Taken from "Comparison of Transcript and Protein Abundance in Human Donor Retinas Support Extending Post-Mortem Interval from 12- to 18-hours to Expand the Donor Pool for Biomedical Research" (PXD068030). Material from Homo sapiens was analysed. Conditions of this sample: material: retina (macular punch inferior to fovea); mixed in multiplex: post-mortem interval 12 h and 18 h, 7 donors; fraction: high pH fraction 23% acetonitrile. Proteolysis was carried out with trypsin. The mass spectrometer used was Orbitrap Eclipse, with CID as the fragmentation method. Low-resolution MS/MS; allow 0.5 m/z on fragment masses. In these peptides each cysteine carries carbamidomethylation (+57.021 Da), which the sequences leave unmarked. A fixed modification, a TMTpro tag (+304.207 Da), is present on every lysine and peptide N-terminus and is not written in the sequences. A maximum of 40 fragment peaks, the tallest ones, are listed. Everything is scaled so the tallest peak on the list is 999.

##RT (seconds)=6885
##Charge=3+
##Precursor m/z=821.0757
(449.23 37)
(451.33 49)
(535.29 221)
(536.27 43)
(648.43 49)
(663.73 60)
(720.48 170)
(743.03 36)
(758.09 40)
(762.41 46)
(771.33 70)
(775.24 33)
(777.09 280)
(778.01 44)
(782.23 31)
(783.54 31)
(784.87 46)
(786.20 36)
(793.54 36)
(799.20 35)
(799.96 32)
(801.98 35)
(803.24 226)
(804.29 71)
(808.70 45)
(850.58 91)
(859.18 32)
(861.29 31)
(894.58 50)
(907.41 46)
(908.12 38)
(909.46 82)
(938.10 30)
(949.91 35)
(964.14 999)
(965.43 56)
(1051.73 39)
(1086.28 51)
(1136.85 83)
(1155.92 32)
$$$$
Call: FVESDADEELLFNIPFTGN
Chance of being right: 60%
Could also be: none
Peaks accounted for: 535.29 (y5), 648.43 (y6), 762.41 (y7), 909.46 (y8), 720.48 (b10++), 777.09 (b11++), 850.58 (b12++), 964.14 (b14++), 1086.28 (b16++), 1136.85 (b17++), 536.27 (y5 isotope)